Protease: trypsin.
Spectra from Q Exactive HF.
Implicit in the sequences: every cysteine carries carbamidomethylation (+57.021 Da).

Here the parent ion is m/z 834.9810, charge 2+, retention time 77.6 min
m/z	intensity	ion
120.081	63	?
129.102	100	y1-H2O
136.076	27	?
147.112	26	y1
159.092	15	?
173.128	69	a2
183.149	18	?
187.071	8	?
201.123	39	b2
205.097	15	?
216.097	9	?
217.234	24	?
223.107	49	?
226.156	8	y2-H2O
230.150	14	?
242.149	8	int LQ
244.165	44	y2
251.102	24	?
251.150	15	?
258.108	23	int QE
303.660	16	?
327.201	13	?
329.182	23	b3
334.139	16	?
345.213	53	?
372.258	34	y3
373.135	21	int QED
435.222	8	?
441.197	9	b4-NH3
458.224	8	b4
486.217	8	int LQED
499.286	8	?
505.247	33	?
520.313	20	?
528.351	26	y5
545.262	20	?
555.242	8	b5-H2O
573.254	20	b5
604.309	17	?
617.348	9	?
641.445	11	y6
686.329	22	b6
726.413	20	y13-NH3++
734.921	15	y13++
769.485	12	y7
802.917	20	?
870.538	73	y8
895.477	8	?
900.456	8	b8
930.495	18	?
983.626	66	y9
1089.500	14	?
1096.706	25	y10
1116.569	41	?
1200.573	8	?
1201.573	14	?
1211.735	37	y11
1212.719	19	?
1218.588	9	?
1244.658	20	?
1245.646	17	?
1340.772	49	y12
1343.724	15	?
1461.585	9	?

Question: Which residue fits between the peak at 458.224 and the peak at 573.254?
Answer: The spacing of 115.030 matches aspartate (D), whose residue mass is 115.027.

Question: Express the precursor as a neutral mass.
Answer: 1667.947 Da, the result of (m/z minus 1.00728) times 2.

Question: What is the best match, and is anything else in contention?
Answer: SLQEDIITQLGVKPK
Confidence: confident, 99%